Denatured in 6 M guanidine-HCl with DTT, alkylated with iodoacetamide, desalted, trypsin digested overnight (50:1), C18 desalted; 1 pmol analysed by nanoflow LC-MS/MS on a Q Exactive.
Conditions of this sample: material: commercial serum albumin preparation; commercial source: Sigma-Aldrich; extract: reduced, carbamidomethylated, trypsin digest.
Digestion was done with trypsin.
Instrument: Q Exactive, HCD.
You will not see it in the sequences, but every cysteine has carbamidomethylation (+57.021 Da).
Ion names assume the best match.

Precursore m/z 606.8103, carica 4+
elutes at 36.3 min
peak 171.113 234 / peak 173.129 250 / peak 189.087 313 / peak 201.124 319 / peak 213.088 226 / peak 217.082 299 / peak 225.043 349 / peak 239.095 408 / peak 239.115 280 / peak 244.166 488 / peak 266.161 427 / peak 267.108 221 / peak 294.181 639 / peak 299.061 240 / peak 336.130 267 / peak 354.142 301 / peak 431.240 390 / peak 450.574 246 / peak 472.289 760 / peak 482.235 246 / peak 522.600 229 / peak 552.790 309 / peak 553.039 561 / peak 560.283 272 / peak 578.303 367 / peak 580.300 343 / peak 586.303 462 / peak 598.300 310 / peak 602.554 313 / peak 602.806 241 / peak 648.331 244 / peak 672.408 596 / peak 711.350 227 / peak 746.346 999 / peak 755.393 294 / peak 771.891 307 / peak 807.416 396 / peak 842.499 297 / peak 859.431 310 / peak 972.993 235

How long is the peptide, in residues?
Peptide length = 20 residues.

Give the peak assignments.
y2: 294.181
y3: 431.240
y4: 560.283
y6: 746.346
y7: 859.431
y12^2: 771.891
y13^2: 807.416
y16^3: 648.331
y18^4: 552.790
b2: 217.082
b3: 354.142
b4: 482.235
b13^3: 522.600
b3-H2O: 336.130
a2: 189.087
parent-NH3^4: 602.554
y18^4+i: 553.039
parent-NH3^4+i: 602.806

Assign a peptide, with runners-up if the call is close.
DTHKSEIAHRFKDLGEEHFK
Est. probability: 0.99
Also possible: none